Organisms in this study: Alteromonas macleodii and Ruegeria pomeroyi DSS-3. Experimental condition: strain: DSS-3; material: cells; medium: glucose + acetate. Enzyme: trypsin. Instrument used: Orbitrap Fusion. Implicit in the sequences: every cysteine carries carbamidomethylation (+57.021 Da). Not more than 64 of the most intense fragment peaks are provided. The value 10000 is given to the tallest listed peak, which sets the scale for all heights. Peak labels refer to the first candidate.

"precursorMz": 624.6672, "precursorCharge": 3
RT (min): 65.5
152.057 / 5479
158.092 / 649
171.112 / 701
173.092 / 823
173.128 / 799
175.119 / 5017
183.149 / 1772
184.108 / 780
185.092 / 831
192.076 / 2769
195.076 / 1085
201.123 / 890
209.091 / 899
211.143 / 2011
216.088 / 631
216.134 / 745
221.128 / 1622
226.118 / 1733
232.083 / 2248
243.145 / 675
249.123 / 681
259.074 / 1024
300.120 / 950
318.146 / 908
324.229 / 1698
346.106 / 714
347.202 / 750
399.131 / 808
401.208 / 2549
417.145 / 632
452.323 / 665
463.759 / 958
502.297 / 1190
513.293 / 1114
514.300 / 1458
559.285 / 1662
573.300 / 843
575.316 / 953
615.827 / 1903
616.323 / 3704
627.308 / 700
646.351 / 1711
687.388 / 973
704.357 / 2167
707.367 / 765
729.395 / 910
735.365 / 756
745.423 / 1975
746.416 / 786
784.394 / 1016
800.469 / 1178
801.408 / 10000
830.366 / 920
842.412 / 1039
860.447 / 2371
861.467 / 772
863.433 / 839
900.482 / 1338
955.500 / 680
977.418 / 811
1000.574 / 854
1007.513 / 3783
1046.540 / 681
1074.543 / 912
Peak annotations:
ion	m/z
y4++	216.134
y5	502.297
y7	704.357
y8	801.408
y8++	401.208
y9	900.482
b2-NH3	259.074
b3-NH3	346.106
b4-NH3	417.145
b8-NH3	842.412
internal PSD	300.120
internal PLL	324.229
internal KPLL	452.323
Best candidate: QM(ox)SASKPLLVPSDANGLK
Match probability: 0.90
PTMs: oxidation on M2
Formula: C80H138N22O27S
Monoisotopic mass: 1870.9822 Da
Share of listed intensity explained: 26%
Bonds covered: 5 of 17
Organism: Ruegeria pomeroyi
Neutral mass: 1870.980 Da
Residues the ladder does not order: Q1-L9, S12-D13, N15-K18